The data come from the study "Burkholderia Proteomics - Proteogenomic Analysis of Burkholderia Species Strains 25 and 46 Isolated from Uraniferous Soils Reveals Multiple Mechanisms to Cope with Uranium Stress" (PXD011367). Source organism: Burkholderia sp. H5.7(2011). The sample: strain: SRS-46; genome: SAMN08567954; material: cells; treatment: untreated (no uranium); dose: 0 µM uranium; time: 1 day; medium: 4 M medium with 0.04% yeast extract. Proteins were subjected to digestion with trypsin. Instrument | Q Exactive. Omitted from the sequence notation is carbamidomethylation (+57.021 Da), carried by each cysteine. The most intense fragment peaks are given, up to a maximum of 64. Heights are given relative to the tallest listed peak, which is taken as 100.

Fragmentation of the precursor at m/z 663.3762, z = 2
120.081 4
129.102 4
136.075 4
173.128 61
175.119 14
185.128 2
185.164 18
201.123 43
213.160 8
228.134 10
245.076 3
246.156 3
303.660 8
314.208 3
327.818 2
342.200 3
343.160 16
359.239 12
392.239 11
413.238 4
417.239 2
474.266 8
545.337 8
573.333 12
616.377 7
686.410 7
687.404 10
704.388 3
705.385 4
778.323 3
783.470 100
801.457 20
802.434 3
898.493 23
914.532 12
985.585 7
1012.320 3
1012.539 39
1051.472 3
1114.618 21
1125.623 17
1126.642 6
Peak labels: y1 175.12 | y2 246.16 | y3 359.24 | y4 474.27 | y5 573.33 | y7 783.47 | y7++ 392.24 | y8 898.49 | y9 1012.54 | y10 1125.62 | b2 201.12 | b3 314.21 | a2 173.13 | int. IA 185.13 | int. IN 228.13 | int. IND 343.16
Candidate peptides:
1. SIINDPIVDIAR: firm
Modified residues: none
Monoisotopic mass: 1324.7351 Da
Error: +2.1 ppm
Cleavages seen: 9 of 11
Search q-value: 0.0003
Probably co-isolated: IVEALNAAGSLLR/2 at m/z 663.89, with b2 213.16 | b3 342.20 | b4 413.24 | y5 545.34 | y6 616.38 | y8 801.46 | y11 1114.62